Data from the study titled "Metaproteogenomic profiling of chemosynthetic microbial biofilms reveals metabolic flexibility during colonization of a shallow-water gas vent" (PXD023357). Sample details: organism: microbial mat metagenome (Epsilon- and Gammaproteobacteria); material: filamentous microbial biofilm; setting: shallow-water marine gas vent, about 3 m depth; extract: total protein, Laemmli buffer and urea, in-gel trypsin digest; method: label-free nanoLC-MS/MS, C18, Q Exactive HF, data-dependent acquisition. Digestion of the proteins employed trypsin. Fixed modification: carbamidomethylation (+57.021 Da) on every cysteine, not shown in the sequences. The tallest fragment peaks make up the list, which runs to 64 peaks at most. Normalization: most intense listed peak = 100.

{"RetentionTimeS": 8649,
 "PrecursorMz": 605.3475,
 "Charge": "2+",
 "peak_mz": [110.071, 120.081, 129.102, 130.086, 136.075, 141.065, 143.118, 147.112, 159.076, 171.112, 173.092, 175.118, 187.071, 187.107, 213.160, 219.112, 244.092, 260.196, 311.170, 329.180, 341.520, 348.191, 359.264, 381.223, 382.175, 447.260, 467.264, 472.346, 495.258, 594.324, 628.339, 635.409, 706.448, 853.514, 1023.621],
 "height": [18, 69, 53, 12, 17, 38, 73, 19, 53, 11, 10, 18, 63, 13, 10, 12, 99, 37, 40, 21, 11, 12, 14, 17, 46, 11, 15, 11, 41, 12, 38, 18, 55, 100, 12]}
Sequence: GEGIFAYIVLK - fair; else GEGIFAYLVLK - speculative
Neutral mass: 1208.680 Da
Ion assignments under the best match: 853.514: y7, 244.092: b3, 143.118: int. GI-CO, 120.081: immonium F, 187.071: b2, 706.448: y6, 159.076: a2, 129.102: y1-H2O, 382.175: int. FAY, 495.258: int. IFAY, 260.196: y2, 147.112: y1, 635.409: y5, 136.075: immonium Y, 359.264: y3, 130.086: y1-NH3, 348.191: int. AYI, 219.112: int. FA, 1023.621: y9, 171.112: int. GI, 447.260: int. AYIV, 472.346: y4, 213.160: int. IV